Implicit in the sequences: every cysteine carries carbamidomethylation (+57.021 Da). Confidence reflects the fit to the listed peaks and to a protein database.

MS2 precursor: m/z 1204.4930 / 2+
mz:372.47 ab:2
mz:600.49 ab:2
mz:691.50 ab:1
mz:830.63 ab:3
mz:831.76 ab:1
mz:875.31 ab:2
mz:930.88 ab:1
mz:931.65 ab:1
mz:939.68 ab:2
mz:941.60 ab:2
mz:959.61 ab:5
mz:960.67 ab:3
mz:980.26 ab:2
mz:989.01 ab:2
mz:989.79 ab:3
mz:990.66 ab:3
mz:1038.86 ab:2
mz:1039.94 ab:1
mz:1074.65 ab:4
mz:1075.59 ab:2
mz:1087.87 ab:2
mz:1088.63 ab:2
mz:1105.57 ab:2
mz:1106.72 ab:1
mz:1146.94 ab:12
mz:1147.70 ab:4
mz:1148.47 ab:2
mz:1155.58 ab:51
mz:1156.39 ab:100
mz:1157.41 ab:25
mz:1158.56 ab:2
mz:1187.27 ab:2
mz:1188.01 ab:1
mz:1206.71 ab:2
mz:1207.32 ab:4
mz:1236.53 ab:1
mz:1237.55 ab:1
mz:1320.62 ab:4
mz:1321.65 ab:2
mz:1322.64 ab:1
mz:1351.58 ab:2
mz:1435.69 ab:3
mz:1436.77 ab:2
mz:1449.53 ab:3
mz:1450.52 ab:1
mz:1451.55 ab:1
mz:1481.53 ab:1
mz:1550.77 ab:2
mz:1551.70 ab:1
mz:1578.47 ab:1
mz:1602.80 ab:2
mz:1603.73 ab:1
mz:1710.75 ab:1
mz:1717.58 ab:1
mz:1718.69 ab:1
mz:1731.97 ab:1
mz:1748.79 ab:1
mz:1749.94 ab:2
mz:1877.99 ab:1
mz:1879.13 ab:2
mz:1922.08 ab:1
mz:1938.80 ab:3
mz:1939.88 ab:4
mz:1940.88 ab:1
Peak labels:
y5	600.49
y7	830.63
y8	959.61
y9	1074.65
y11	1320.62
y12	1435.69
y13	1550.77
y18(2+)	1087.87
b12	1449.53
y15-H3PO4	1748.79
b9-H3PO4	990.66
b10-H3PO4	1105.57
b11-H3PO4	1236.53
b12-H3PO4	1351.58
b15-H3PO4	1710.75
b17-H3PO4	1938.80
parent-H3PO4(2+)	1155.58
y7 M+1	831.76
y8 M+1	960.67
y9 M+1	1075.59
b10-H3PO4 M+1	1106.72
b11-H3PO4 M+1	1237.55
y11 M+1	1321.65
y12 M+1	1436.77
b12 M+1	1450.52
y13 M+1	1551.70
b17-H3PO4 M+1	1939.88
First choice: SFVVEES[Phospho]DDDMDETEEVKPK 98%
Mods: phosphorylation on S7
Formula: C97H151N22O45PS
Calculated monoisotopic mass: 2406.9662 Da
Mass error: +2.2 ppm
Protein match: FAM10 family protein At4g22670 (At4g22670, Q93YR3)
Neutral mass: 2406.971 Da
Residues whose order the peaks leave open: S1-F2, V3-S7, D10-M11, T14-E15, E16-K20

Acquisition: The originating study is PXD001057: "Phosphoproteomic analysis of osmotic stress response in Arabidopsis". Sample source (organism): Arabidopsis thaliana. Recorded for this sample: strain: Columbia-0; genotype: wild type; time: 10 d growth, 5 min treatment; medium: modified Murashige and Skoog liquid medium with 1% sucrose; extract: soluble fraction, phosphopeptides enriched by TiO2; fraction: SCX fraction 8. The data come from LTQ Orbitrap. Fragment tolerance: 0.5 m/z.